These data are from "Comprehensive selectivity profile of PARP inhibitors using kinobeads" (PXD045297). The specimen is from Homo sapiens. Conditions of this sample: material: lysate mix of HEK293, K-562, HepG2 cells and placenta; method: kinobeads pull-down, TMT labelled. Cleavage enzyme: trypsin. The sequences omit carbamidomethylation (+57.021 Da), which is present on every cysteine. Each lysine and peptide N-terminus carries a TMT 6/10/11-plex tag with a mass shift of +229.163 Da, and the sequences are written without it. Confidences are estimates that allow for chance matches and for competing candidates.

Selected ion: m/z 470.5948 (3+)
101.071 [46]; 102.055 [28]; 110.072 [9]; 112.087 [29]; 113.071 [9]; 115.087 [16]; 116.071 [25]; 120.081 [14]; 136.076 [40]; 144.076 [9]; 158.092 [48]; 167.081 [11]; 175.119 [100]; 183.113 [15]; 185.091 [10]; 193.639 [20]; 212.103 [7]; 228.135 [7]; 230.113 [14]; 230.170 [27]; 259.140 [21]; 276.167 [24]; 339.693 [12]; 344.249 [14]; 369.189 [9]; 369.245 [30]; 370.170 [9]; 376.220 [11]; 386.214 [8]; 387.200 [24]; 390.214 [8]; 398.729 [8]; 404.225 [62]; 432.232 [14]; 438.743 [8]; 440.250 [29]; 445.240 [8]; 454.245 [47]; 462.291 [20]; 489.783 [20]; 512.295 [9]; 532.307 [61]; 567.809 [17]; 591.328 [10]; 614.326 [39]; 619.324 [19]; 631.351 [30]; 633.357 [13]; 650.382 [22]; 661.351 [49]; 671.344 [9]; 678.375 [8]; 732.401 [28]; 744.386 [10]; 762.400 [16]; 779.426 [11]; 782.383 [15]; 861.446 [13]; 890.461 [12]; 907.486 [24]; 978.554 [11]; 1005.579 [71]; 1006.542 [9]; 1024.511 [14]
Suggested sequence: RYETQVQTR
Confidence in the match: 99%
Modifications: only the fixed ones | Elemental formula: C57[13C]4H101N18[15N]O19 | Calculated mass: 1408.7626 Da | Intensity explained: 68% | Cleavages seen: 8 of 8 | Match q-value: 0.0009 | Protein match: eIF-2-alpha kinase GCN2 (EIF2AK4, Q9P2K8) | Species: Homo sapiens | Order not fixed by the main ion series: none
Ion assignments: immonium Q = 101.071; immonium E = 102.055; immonium R-NH3 = 112.087; immonium Y = 136.076; y1-NH3 = 158.092; y1 = 175.119; b1^2 = 193.639; int(TQ-H2O) = 212.103; int(QV) = 228.135; int(TQ) = 230.113; intact tag = 230.170; y2-NH3 = 259.140; y2 = 276.167; b3^2 = 339.693; y3-H2O = 386.214; y3-NH3 = 387.200; b4^2 = 390.214; y3 = 404.225; b5-H2O^2 = 445.240; b5^2 = 454.245; b2-NH3 = 532.307; b7^2 = 567.809; y5-NH3 = 614.326; y5 = 631.351; a3 = 650.382; b3-NH3 = 661.351; b3 = 678.375; y6 = 732.401; b4-NH3 = 762.400; b4 = 779.426; y7 = 861.446; b5-NH3 = 890.461; b5 = 907.486; a6 = 978.554; b6 = 1006.542; y8 = 1024.511